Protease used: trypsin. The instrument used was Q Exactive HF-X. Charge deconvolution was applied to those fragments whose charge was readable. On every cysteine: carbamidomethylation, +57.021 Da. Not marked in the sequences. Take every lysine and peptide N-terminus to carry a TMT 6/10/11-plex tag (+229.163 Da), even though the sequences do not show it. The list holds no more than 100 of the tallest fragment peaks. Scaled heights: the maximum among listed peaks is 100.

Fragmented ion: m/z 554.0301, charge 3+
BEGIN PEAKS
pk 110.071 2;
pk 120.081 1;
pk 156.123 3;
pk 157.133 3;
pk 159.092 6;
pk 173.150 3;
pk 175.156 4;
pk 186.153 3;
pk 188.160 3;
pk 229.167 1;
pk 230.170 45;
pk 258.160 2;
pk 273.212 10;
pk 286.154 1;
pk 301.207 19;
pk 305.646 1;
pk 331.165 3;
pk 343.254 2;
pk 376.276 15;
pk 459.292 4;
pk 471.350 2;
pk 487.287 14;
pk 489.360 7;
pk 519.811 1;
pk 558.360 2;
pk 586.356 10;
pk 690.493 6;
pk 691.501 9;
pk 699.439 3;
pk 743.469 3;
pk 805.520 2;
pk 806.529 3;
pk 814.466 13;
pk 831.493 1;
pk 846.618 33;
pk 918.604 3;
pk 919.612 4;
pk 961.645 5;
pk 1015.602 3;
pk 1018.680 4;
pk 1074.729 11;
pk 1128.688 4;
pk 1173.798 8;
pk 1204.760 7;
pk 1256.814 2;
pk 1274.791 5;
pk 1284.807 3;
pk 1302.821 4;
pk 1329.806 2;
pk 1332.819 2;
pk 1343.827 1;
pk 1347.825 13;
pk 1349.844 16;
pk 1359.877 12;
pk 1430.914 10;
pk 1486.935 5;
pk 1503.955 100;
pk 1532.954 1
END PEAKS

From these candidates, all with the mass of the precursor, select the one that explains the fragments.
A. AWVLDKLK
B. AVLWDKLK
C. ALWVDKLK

The peptide is AWVLDKLK (A).

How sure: almost certain, 99%
Peak identities: imm. W = 159.092; intact tag = 230.170; a1 = 273.212; b1 = 301.207; y1 = 376.276; a2 = 459.292; y2-H2O = 471.350; b2 = 487.287; y2 = 489.360; a3 = 558.360; b3 = 586.356; b4 = 699.439; b5 = 814.466; y3 = 846.618; y4 = 961.645; y5 = 1074.729; y6 = 1173.798; a7 = 1256.814; b7 = 1284.807; y7 = 1359.877